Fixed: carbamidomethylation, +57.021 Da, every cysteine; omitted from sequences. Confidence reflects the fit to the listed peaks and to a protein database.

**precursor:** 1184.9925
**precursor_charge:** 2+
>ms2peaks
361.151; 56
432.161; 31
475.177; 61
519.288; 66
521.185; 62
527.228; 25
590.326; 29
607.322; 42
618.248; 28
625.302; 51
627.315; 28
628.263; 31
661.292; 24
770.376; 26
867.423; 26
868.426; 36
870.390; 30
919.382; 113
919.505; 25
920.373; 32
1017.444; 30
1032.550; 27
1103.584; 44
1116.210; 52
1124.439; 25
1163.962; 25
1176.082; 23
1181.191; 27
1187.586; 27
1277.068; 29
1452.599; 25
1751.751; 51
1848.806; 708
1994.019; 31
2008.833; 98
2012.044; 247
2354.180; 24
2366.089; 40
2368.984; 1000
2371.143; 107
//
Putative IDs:
1) VCTCPPGFGGDGFSCYGDIFR | 90%
PTMs: only the fixed ones; Theoretical neutral mass: 2367.9711 Da; Precursor mass error: -0.3 ppm; Neutral mass: 2367.970 Da; Order taken from the database: V1-T3, P6-F8, G9-F13, S14-C15, G17-R21
Fragment ions: b3 (361.151); b4 (521.185); y5 (607.322); y6 (770.376); b8 (919.382); y8 (1017.444); y16 (1751.751); y17 (1848.806); y18 (2008.833); parent (2368.984)

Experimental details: Species of origin: Homo sapiens. Proteins were proteolysed with trypsin. The experiment used timsTOF Pro as its mass spectrometer. Processing: isotope clusters collapsed and converted to charge 1; other peaks left as measured.